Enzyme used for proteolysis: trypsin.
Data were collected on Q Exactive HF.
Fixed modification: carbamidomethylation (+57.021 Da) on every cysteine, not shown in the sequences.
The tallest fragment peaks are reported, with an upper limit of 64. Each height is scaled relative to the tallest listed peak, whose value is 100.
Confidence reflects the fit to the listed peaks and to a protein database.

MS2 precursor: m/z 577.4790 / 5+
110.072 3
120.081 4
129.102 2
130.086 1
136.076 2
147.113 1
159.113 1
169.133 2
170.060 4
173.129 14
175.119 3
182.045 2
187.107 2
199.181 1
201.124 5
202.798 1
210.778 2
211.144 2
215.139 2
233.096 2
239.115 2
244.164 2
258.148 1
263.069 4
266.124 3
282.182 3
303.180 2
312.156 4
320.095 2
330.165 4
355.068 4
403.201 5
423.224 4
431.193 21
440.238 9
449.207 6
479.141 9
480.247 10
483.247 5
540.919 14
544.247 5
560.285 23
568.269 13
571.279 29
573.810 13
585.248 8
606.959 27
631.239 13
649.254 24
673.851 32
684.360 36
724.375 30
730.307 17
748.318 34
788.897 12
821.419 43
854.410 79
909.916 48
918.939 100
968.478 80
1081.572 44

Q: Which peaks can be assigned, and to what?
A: 110.072 = imm. H; 120.081 = imm. F; 159.113 = internal VS-28; 173.129 = internal SL-28; 175.119 = y1; 187.107 = internal VS; 201.124 = internal SL; 239.115 = internal TH; 263.069 = b2; 266.124 = internal HQ; 303.180 = y2; 312.156 = internal TDL-18; 330.165 = internal TDL; 440.238 = y3; 479.141 = b4; 483.247 = y11^3; 571.279 = y4; 585.248 = b6-64; 631.239 = b6-18; 649.254 = b6; 673.851 = y10^2; 684.360 = y5; 724.375 = y11^2; 730.307 = b7-18; 748.318 = b7; 788.897 = y12^2; 821.419 = y6; 854.410 = y13^2; 909.916 = y14-18^2; 918.939 = y14^2; 968.478 = y7; 1081.572 = y8

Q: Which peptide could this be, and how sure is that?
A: DM(+15.99)TDLGVVSLEMETHQIFHLMHQR (prob. 0.99)

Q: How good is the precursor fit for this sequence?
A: m/z (calc) = 577.4775; error = +2.5 ppm.

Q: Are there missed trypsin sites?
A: Zero.